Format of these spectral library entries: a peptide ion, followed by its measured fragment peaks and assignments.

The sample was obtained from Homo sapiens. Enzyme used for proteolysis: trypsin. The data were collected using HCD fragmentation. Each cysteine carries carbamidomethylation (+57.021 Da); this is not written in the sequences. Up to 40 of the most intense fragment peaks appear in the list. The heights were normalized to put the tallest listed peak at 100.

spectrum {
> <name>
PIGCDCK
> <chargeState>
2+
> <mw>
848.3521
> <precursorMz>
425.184
m/z  height  ion
116.017  1
129.103  13  y1-H2O
130.087  8  y1-NH3
133.044  4  C(cam) immonium
136.077  2
147.113  19  y1
183.150  100  a2
203.918  1
204.465  3
211.144  16  b2
218.059  4  int. GC
226.118  2
242.078  3
262.140  17
268.166  4  b3
272.107  3
276.064  3  int. CD
279.099  2
289.134  5  y2-H2O
290.116  5  y2-NH3
302.013  2
307.144  51  y2
333.087  6  int. GCD
350.114  5
376.661  1  y6++
404.160  2  y3-H2O
422.172  11  y3
436.095  1  int. CDC
446.174  3  int. IGCD
465.125  2
493.118  4  int. GCDC
543.223  11  b5
548.213  4
560.250  1
582.203  7  y4
604.189  2
621.213  2  y5-H2O
639.224  100  y5
661.295  1
752.308  48  y6
}
Estimated probability: 0.99

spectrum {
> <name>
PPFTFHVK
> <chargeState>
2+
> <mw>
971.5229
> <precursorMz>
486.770
m/z  height  ion
102.056  21
110.072  31  H immonium
120.081  24  F immonium
126.056  8
129.103  36  y1-H2O
130.087  24  y1-NH3
147.113  38  y1
173.129  9
175.119  14
197.129  12
215.140  11
216.098  18
217.134  19  int. PF-CO
226.082  15
227.066  13
243.134  9
244.093  100
245.077  8
245.129  9  int. PF
246.181  16  y2
322.188  9
340.150  7
355.125  9
356.108  14
364.184  21  b6++
373.135  75
383.240  10  y3
429.238  9  y7-H2O++
438.243  49  y7++
564.315  10
590.297  15  b5
595.283  8
630.303  21  int. PFTFH
631.362  25  y5
699.361  9  a6
727.357  30  b6
729.367  21  int. PFTFHV
778.426  28  y6
826.423  7  b7
875.478  54  y7
}
Estimated probability: 0.99

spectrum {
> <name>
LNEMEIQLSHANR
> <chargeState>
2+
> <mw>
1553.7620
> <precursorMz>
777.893
m/z  height  ion
110.071  12  H immonium
120.081  12
136.075  13
175.119  42  y1
183.112  13
199.180  18
203.782  12
228.135  58  b2
244.093  24  int. NE
261.091  16  int. EM
263.107  33
289.163  16  y2
340.148  12  b3-NH3
357.177  64  b3
360.201  29  y3
395.190  11
497.259  27  y4
504.176  16  int. NEME
584.291  72  y5
599.804  15  y10++
617.262  21  b5
655.317  16  y11-H2O++
662.333  19
664.320  31  y11++
697.377  62  y6
698.367  12
707.373  13
721.352  25  y12++
726.828  11
760.339  18
769.366  12
808.399  14
825.435  100  y7
938.518  77  y8
947.448  13
1056.554  13
1067.558  69  y9
1198.602  49  y10
1327.631  44
1328.613  13
}
Estimated probability: 0.99

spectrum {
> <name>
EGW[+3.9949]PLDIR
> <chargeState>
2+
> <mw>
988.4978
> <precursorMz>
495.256
m/z  height  ion
102.056  3  a1
120.045  6
136.076  2
141.066  4
146.060  22
146.073  1
158.093  1  y1-NH3
159.077  1  a2
163.087  11
168.077  4
169.061  27  b2-H2O
174.055  22
175.119  8  y1
183.149  4
186.088  33
187.071  2  b2
191.082  22
191.102  1
192.066  1
203.917  2
204.098  3
248.103  4  int. GW[+3.9949]
271.177  2  y2-NH3
288.203  63  y2
302.027  2
307.187  15  y5++
326.172  8  int. PLD
341.125  4
347.182  4
359.135  7  b3-H2O
377.146  9  b3
403.231  11  y3
411.261  1
516.316  8  y4
596.342  3  y5-NH3
613.368  100  y5
668.368  2
786.412  4  y6-NH3
803.437  2  y6
860.456  2  y7
}
Estimated probability: 0.90